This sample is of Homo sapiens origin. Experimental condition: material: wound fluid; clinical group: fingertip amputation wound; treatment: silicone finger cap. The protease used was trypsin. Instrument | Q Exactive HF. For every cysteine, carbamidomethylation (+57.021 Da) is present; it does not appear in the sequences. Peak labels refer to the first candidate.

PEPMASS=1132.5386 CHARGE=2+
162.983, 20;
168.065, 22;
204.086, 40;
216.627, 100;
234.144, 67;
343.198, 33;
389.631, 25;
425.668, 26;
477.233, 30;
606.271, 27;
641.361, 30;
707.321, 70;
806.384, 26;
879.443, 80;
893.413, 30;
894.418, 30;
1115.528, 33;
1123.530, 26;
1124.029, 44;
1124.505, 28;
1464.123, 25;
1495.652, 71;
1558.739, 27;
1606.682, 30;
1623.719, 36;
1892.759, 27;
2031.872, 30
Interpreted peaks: 234.144 -> y2 +SK | 477.233 -> y4 +QD | 606.271 -> y5 +E | 707.321 -> y6 +T | 806.384 -> y7 +V | 893.413 -> y8 +S | 1495.652 -> y14 | 1623.719 -> y15 +Q | 343.198 -> b3 +KVD | 641.361 -> b6 +NAL | 894.418 -> b17++ | 1606.682 -> y15-NH3 | 1123.530 -> prec-H2O++ | 1124.029 -> prec-NH3++
Sequence: KVDNALQSGNSQESVTEQDSK, probability 0.90
Chemical formula: C90H150N28O40 | Mass error: +2.8 ppm | Bond coverage: 9 of 20 | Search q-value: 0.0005 | Observed mass: 2263.063 Da | Cleavage: one end was not made by the enzyme | Residues whose order the peaks leave open: K1-D3, N4-L6, S8-E13, Q18-D19, S20-K21